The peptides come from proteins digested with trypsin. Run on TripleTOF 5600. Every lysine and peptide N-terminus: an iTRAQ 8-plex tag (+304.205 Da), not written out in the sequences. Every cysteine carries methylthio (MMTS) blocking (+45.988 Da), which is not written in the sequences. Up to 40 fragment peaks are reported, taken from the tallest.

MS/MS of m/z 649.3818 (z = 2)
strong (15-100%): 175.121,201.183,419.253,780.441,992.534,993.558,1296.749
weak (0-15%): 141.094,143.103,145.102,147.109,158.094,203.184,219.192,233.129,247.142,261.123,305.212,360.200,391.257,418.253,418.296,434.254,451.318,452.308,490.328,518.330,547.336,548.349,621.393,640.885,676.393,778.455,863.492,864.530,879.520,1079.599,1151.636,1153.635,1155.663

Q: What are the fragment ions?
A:
ion	m/z
y1	175.121
y6	780.441
b1	419.253
b2	518.330
y7	879.520
a2	490.328
y1-NH3	158.094
b4	778.455
prec-NH3^2+	640.885
a1	391.257

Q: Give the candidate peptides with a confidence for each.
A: NVPYVFVR 0.98

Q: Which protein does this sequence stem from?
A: NHP2-like protein 1 (SNU13, P55769), residues 77 to 84.

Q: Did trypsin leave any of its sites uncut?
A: Zero missed sites.

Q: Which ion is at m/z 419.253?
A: Ion: b1. m/z: 419.253. Corresponds to the first residue (N), charge 1+.